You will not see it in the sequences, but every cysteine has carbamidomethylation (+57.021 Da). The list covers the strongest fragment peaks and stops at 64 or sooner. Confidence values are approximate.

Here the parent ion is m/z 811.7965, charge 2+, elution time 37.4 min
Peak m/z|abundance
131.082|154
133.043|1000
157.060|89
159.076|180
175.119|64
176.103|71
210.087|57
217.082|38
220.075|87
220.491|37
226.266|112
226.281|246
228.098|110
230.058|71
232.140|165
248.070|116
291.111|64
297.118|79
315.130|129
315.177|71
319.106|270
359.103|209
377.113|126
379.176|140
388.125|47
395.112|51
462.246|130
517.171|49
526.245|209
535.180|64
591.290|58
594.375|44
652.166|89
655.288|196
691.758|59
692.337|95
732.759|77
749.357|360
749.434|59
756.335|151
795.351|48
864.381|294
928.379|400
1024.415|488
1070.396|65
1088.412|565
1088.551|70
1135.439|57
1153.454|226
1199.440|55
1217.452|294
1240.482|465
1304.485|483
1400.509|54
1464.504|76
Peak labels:
* 175.119 = y1 +R
* 232.140 = y2 +G
* 379.176 = y3 +M[+15.9949]
* 526.245 = y4 +F
* 655.288 = y5 +E
* 756.335 = y6 +T
* 928.379 = y8 +DG
* 1088.412 = y9 +C
* 1217.452 = y10 +E
* 1304.485 = y11 +S
* 1464.504 = y12 +C
* 732.759 = y12 2+
* 159.076 = b2 +SA
* 319.106 = b3 +C
* 535.180 = b5 +SE
* 315.177 = y3-CH4SO
* 462.246 = y4-CH4SO
* 591.290 = y5-CH4SO
* 692.337 = y6-CH4SO
* 749.357 = y7-CH4SO
* 795.351 = y7-H2O
* 864.381 = y8-CH4SO
* 1024.415 = y9-CH4SO
* 1070.396 = y9-H2O
* 1153.454 = y10-CH4SO
* 1199.440 = y10-H2O
* 1240.482 = y11-CH4SO
* 388.125 = b4-H2O
* 517.171 = b5-H2O
* 131.082 = a2
* 291.111 = a3
* 217.082 = int(SE)
* 220.075 = int(CS-CO)
* 230.058 = int(CS-H2O)
* 248.070 = int(CS)
* 359.103 = int(CSE-H2O)
* 377.113 = int(CSE)
* 133.043 = immonium C(cam)
Peptide candidates:
1. SACSECDGTEFM[+15.9949]GR: 99%
Molecular formula: C61H95N19O27S3
Bond coverage: 11 of 13
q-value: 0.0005
Protein: RRM domain-containing protein (CHLRE_09g392350v5, A0A2K3DDE6)
Species: Chlamydomonas reinhardtii
Measured neutral mass: 1621.578 Da

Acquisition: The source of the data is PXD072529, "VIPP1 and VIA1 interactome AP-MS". The study's record names Synechocystis sp. PCC 6803 and Chlamydomonas reinhardtii. Enzyme used for proteolysis: trypsin. Frag. method: HCD.